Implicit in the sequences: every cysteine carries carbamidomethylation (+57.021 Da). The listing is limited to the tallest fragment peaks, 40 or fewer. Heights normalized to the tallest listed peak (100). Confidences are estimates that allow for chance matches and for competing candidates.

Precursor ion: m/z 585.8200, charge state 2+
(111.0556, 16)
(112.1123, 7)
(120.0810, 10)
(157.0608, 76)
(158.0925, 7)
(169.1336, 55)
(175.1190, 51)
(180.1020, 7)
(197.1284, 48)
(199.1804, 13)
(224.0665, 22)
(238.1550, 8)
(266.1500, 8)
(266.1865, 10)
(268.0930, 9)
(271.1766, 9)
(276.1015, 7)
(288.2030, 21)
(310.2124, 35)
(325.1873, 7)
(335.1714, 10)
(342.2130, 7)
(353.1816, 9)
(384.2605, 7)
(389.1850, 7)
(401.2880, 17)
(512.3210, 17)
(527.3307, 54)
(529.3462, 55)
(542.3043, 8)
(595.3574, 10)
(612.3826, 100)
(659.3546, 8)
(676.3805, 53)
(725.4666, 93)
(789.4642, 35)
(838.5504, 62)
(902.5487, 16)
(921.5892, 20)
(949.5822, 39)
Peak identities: none
Best match: no confident match

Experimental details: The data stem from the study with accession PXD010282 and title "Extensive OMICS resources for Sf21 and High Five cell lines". Species in the dataset: Spodoptera frugiperda and Trichoplusia ni. Recorded for this sample: strain: Sf21; material: cells; extract: tryptic peptides, high pH reversed-phase prefractionated; method: MaxQuant Andromeda peak list, HCD FTMS. Digestion: trypsin. Fragment m/z values are singly charged equivalents where a charge could be assigned, and as recorded otherwise.